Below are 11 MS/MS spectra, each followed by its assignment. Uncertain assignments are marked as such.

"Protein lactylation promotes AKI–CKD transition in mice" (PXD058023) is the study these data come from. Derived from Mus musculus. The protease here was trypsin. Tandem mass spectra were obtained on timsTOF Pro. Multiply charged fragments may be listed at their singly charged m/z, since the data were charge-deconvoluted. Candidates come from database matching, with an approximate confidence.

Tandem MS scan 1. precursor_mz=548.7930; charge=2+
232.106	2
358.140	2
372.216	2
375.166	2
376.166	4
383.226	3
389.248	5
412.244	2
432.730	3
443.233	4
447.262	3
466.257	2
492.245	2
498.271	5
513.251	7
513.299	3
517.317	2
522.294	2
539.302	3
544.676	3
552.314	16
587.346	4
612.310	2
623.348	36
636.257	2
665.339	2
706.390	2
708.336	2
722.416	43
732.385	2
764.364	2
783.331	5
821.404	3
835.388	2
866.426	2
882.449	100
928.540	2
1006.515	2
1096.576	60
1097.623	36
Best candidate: TLC(cam)VAYK(hib)R
Chance of being right: 0.90
Alternative assignments: none found
Monoisotopic mass: 1095.5747 Da
Matched intensity: 70%
Cleavages seen: 6 of 7
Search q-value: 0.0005
Order taken from the database: K7-R8
Ion assignments:
ion	m/z
y2	389.248
y3	552.314
y4	623.348
y5	722.416
y6	882.449
y7^2	498.271
b3	375.166
b6	708.336
p	1096.576

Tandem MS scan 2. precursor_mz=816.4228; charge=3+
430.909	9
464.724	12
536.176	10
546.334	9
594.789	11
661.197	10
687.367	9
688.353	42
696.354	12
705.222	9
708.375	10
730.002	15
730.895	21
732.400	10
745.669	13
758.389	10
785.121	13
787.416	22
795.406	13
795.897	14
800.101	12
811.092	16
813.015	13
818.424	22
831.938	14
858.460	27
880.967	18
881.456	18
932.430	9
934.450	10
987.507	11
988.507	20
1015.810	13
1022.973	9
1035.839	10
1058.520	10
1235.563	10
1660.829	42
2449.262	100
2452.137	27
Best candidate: EHPHVSFVK(hib)LEAEAVPEVSEK
Chance of being right: 0.35
Alternative assignments: something unlisted - 0.65
Ion assignments:
ion	m/z
y6	688.353
y7	787.416
y8	858.460
y9	987.507
y10	1058.520
y15^2	880.967
b13^2	795.406
b14	1660.829

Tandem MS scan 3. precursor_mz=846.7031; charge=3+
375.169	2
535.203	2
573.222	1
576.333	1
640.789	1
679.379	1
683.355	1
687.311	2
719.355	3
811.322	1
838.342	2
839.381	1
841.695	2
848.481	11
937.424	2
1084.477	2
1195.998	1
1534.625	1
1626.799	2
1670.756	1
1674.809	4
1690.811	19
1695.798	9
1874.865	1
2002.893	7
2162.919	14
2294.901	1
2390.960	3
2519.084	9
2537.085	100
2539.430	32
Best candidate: C(cam)K(hib)C(cam)EFGFELDADEHHC(cam)VAVK selected as M+1
Chance of being right: 0.40
Alternative assignments: something unlisted - 0.60
Ion assignments:
ion	m/z
y11^2	640.789
y16^2	937.424
y17	2002.893
y18	2162.919
b2	375.169
b3	535.203
b5	811.322
b19	2390.960
b19^2	1195.998
p	2537.085

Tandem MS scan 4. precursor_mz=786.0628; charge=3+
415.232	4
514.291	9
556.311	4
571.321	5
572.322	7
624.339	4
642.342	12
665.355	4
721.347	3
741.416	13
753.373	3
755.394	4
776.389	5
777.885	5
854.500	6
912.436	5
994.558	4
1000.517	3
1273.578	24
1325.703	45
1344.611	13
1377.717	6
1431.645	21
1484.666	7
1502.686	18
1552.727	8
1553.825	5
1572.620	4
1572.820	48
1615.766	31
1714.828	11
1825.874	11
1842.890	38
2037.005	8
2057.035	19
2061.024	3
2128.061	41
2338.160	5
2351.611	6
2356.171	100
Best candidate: VEAK(hib)QVLASAPTDNNLC(cam)HFR
Chance of being right: 0.40
Alternative assignments: something unlisted - 0.60
Ion assignments:
ion	m/z
y10	1273.578
y11	1344.611
y12	1431.645
y13	1502.686
y14	1615.766
y15	1714.828
y16	1842.890
y17	2057.035
y18	2128.061
b4	514.291
b5	642.342
b6	741.416
b7	854.500
y13-H2O	1484.666
y16-NH3	1825.874
b5-H2O	624.339
b9-H2O	994.558
p	2356.171

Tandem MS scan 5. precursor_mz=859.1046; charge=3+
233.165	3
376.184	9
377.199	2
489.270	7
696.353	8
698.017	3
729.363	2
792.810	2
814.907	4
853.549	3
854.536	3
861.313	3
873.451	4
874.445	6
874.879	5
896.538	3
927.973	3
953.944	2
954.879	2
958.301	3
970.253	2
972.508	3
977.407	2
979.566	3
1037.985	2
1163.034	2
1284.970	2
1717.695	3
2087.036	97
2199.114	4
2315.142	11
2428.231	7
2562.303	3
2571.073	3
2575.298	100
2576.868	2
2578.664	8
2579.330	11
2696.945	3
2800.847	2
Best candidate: FLDIPK(hib)M(ox)LDAEDIVGTARPDEK
Chance of being right: 0.40
Alternative assignments: something unlisted - 0.60
Ion assignments:
ion	m/z
y8	873.451
y9	972.508
y15^2	814.907
y18	2087.036
y20	2315.142
y21	2428.231
b3	376.184
b4	489.270
a2	233.165
p	2575.298

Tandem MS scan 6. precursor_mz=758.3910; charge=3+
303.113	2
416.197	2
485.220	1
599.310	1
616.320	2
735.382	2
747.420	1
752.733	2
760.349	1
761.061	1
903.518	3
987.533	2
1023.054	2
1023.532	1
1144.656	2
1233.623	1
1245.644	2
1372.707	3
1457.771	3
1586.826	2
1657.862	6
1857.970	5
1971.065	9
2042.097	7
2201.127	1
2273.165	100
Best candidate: AC(cam)ALSIAESC(cam)RPGDK(gg)VPSIK
Chance of being right: 0.35
Alternative assignments: something unlisted - 0.65
Ion assignments:
ion	m/z
y12	1457.771
y13	1586.826
y14	1657.862
y16	1857.970
y17	1971.065
y18	2042.097
b3	303.113
b4	416.197
b6	616.320
b5-H2O	485.220
p	2273.165

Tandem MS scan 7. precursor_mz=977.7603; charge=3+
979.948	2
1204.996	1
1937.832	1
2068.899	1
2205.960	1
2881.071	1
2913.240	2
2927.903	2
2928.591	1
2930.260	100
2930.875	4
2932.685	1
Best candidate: IYEGMMHSSC(cam)QQEMMDVK(hib)HFIDK selected as M+1
Chance of being right: 0.40
Alternative assignments: something unlisted - 0.60
Ion assignments:
ion	m/z
y16	2068.899
y17	2205.960
b19^2	1204.996
p	2930.260

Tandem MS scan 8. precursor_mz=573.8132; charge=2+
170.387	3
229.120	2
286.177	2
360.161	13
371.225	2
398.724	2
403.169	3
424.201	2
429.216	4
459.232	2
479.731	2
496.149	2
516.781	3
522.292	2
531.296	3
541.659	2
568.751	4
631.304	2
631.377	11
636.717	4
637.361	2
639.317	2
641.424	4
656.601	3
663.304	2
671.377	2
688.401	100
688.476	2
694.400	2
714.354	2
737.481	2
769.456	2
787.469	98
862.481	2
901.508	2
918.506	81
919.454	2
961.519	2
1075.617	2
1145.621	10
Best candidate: DLMVGK(hib)LER
Chance of being right: 0.90
Alternative assignments: none found
Monoisotopic mass: 1145.6114 Da
Matched intensity: 79%
Cleavages seen: 4 of 8
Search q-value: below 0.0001
Protein match: Protein LZIC (Lzic, Q8K3C3)
Protein positions: 116-124
Taxon: Mus musculus
Order taken from the database: D1-L2, K6-R9
Ion assignments:
ion	m/z
y4	631.377
y5	688.401
y6	787.469
y7	918.506
b2	229.120
b3	360.161
b4	459.232
y5-NH3	671.377
y6-H2O	769.456

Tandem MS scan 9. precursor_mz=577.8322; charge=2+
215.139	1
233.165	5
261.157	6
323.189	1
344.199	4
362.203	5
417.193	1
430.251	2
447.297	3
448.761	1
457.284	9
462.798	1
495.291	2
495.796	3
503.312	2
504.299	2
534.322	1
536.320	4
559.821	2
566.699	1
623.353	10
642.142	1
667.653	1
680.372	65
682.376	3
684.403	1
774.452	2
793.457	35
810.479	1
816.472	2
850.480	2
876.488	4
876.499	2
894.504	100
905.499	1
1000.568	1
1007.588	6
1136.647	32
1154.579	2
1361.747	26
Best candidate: FLTLGSK(hib)FR
Chance of being right: 0.90
Alternative assignments: none found
Monoisotopic mass: 1153.6495 Da
Matched intensity: 72%
Cleavages seen: 6 of 8
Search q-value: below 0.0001
Order taken from the database: K7-R9
Ion assignments:
ion	m/z
y3	536.320
y4	623.353
y5	680.372
y6	793.457
y7	894.504
y8	1007.588
y8^2	504.299
b2	261.157
b3	362.203
y7-H2O	876.499
y8-H2O^2	495.291
b3-H2O	344.199
b4-H2O	457.284
a2	233.165
LT internal	215.139

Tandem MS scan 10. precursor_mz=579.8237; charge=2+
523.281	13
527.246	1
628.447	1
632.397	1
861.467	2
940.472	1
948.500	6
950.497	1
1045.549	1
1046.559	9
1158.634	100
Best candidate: IPSGGDGK(hib)TLK
Chance of being right: 0.35
Alternative assignments: something unlisted - 0.65
Ion assignments:
ion	m/z
y5	632.397
y8	861.467
y9	948.500
y10	1045.549
y10^2	523.281
b6	527.246
p	1158.634

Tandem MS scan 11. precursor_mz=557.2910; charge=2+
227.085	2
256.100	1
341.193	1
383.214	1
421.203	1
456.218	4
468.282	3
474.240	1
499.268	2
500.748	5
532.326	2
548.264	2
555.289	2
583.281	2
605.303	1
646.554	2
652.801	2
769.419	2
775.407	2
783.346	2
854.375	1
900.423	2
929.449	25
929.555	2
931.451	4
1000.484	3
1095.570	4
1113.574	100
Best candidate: LAC(cam)K(hib)VDGHK
Chance of being right: 0.90
Alternative assignments: none found
Monoisotopic mass: 1112.5648 Da
Matched intensity: 79%
Cleavages seen: 6 of 8
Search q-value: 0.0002
Protein match: Cytoplasmic dynein 1 heavy chain 1 (Dync1h1, Q9JHU4)
Protein positions: 4282-4290
Taxon: Mus musculus
Order taken from the database: G7-K9
Ion assignments:
ion	m/z
y3	341.193
y4	456.218
y5	555.289
y6	769.419
y7	929.449
y8	1000.484
y8^2	500.748
p	1113.574
C(cam)K(hib)V internal	474.240